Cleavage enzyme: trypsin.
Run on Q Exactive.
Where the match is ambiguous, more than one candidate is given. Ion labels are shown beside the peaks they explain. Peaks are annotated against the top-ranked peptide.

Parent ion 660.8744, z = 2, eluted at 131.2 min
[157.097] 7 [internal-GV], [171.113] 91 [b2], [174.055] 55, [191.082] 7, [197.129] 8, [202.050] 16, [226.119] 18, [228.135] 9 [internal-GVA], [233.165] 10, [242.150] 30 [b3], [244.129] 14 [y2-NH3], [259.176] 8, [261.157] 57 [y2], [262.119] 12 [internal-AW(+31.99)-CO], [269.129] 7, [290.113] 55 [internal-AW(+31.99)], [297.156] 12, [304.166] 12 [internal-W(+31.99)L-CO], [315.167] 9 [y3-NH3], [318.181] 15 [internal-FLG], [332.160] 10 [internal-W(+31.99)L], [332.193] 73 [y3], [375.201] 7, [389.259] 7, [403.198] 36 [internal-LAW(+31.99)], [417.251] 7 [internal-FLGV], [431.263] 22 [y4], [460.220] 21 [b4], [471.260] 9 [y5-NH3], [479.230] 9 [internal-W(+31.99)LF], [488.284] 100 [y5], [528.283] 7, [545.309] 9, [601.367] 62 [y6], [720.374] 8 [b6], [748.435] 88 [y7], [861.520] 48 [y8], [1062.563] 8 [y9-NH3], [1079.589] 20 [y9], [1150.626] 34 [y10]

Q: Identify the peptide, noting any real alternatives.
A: GLAW(+31.99)LFLGVANK (confidence 90%)

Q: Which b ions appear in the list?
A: b2, b3, b4 and b6.

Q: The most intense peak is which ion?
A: Assignment for m/z 488.284: y5, i.e. the last 5 residues (GVANK), charge 1+.

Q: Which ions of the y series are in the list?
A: y2, y3, y4, y5, y6, y7, y8, y9 and y10.

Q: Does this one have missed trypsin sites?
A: The peptide contains none.